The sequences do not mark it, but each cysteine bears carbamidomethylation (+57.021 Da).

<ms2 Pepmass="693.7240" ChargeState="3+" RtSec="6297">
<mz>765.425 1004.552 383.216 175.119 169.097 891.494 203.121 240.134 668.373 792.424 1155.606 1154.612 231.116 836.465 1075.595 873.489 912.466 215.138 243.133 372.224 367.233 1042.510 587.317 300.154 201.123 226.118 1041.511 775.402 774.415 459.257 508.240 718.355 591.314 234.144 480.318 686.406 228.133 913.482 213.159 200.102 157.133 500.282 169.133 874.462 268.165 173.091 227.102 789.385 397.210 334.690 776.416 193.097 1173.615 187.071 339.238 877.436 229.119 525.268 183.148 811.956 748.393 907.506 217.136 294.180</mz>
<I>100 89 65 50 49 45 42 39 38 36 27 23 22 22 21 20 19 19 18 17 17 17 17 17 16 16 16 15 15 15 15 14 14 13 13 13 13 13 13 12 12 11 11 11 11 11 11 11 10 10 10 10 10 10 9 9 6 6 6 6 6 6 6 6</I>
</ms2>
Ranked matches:
1. QPLGEPGLVLAPAAPPAPLDR: 99%
PTMs: none
Molecular formula: C95H155N25O27
Calculated monoisotopic mass: 2078.1524 Da
Share of listed intensity explained: 63%
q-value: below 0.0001
Protein: Serine protease, subtilase family (SPOA0205, Q5LL24)
Location: 507-527
Species: Ruegeria pomeroyi
Precursor neutral mass: 2078.150 Da
Fragment assignments: AP internal (169.097) | y1 (175.119) | GE internal (187.071) | LD-CO internal (201.123) | LV internal (213.159) | b2 (226.118) | EP internal (227.102) | LD internal (229.119) | APA internal (240.134) | PLG internal (268.165) | LGE internal (300.154) | y6++ (334.690) | PGLV internal (367.233) | y7++ (383.216) | PLGE internal (397.210) | PGLVL internal (480.318) | y4 (500.282) | b5-NH3 (508.240) | b5 (525.268) | PPAPLD internal (591.314) | y6 (668.373) | y7-NH3 (748.393) | y7 (765.425) | b8-H2O (774.415) | b8-NH3 (775.402) | b8 (792.424) | y8 (836.465) | b9-H2O (873.489) | b9-NH3 (874.462) | b9 (891.494) | y9 (907.506) | y10 (1004.552)
Apparently also in the isolation window: VQSSDVLVAQMEAMGASPQK (3+, m/z 692.67): b2 (228.133) | y3 (372.224) | y4 (459.257) | y6 (587.317) | y7 (718.355)

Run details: Organisms in this study: Alteromonas macleodii and Ruegeria pomeroyi DSS-3. Recorded for this sample: strain: DSS-3; material: cells; medium: acetate. Proteins were subjected to digestion with trypsin. Instrument used: Orbitrap Fusion.